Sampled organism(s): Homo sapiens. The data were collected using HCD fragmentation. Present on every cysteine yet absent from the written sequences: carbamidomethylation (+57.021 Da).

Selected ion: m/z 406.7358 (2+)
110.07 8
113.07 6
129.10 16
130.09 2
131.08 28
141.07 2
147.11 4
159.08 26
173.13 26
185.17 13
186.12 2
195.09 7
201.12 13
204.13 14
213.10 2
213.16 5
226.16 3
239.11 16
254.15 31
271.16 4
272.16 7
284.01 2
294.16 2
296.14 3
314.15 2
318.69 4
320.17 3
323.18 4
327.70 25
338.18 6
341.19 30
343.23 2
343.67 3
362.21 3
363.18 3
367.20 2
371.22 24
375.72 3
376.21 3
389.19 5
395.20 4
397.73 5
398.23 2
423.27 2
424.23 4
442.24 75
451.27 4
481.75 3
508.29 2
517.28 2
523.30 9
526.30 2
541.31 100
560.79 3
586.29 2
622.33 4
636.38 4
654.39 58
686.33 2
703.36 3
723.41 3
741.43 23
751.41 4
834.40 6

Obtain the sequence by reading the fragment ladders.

The precursor is at m/z 406.7358, its charge is 2+, and its neutral mass is 811.457 Da.

The y series is read from the C-terminus and starts from water plus a proton (19.018):
y1 147.11: +128.09 = K
y2 204.13: +57.02 = G
y3 341.19: +137.06 = H
y4 442.24: +101.05 = T
y5 541.31: +99.07 = V
y6 654.39: +113.08 = L/I
y7 741.43: +87.04 = S
Taking the last y ion from MH+ leaves 71.03 = A

b series from the N-terminal end, starting value H+ (1.007):
b2 159.08: +158.07 = a gap, perhaps A + S, or G + T
b3 272.16: +113.08 = L/I

Matched to ASLVTHGK, 811.455 Da calc. Telling L from I takes more than these masses.

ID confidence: near certain
Interpreted peaks: 110.07 is imm(H), 129.10 is y1-H2O, 130.09 is y1-NH3, 131.08 is a2, 141.07 is b2-H2O, 147.11 is y1, 159.08 is b2, 173.13 is int SL-CO, 185.17 is int LV-CO, 186.12 is y2-H2O, 195.09 is int HG, 201.12 is int SL, 204.13 is y2, 213.16 is int LV, 239.11 is int TH, 254.15 is b3-H2O, 271.16 is y5²⁺, 272.16 is b3, 296.14 is int THG, 318.69 is y6-H2O²⁺, 320.17 is int VTH-H2O, 323.18 is y3-H2O, 327.70 is y6²⁺, 338.18 is int VTH, 341.19 is y3, 362.21 is y7-H2O²⁺, 371.22 is y7²⁺, 395.20 is int VTHG, 397.73 is prec-H2O²⁺, 398.23 is prec-NH3²⁺, 424.23 is y4-H2O, 442.24 is y4, 451.27 is int LVTH, 523.30 is y5-H2O, 541.31 is y5, 636.38 is y6-H2O, 654.39 is y6, 723.41 is y7-H2O, 741.43 is y7